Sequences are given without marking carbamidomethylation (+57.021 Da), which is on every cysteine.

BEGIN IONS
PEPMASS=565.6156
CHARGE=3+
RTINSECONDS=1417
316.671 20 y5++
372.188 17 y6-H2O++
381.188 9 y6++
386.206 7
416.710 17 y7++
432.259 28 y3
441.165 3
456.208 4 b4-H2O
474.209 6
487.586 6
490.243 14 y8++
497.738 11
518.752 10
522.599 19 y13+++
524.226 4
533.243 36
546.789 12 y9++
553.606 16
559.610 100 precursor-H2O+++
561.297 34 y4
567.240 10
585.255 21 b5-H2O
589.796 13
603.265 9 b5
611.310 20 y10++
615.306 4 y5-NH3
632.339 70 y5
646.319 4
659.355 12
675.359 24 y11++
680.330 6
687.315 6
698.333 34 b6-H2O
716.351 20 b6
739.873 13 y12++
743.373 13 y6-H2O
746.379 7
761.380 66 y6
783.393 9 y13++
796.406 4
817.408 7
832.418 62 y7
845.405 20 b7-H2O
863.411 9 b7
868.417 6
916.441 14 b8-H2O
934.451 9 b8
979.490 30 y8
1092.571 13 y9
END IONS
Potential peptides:
- ESEKELFAEAEKER 99%
Elemental formula: C72H115N19O28; Calculated mass: 1693.8159 Da; Share of listed intensity explained: 81%; Backbone bonds with an ion: 11 of 13; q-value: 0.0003; Precursor neutral mass: 1693.825 Da; Stretches of unproven order: K12-R14

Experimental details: Species: Arabidopsis thaliana. Recorded for this sample: material: rosette leaf, StrepTactin affinity eluate. Protein cleavage by trypsin. MS/MS acquired on Q Exactive.